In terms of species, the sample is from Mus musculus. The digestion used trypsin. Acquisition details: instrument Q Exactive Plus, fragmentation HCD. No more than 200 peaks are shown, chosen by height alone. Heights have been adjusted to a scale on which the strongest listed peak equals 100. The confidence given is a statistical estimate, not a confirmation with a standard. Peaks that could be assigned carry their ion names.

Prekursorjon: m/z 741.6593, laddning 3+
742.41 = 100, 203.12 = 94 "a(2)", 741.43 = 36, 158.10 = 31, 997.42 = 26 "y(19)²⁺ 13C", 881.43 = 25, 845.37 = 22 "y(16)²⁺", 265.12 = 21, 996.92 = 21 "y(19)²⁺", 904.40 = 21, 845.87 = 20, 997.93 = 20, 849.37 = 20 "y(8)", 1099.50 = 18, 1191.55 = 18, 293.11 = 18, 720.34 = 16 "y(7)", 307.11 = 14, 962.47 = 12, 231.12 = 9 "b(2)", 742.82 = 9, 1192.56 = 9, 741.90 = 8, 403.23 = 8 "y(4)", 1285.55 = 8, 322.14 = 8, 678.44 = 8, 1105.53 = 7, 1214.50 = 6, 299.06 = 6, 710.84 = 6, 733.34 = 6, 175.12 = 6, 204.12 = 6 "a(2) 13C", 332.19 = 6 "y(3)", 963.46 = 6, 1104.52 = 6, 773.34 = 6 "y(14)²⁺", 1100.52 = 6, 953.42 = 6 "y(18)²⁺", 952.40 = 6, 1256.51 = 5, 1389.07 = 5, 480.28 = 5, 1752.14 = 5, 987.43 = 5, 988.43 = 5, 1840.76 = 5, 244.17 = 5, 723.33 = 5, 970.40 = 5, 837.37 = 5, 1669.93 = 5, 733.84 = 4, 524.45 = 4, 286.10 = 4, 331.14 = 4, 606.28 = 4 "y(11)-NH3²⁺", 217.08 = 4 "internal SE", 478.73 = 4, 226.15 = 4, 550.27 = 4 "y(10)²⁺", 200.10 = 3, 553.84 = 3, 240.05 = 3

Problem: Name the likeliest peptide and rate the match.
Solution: MVSSEGSTESEHLEGMEAGQK [confident, 99%]

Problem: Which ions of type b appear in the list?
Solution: b2.

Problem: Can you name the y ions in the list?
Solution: y3, y4, y7, y8, y10, y14, y16, y18 and y19.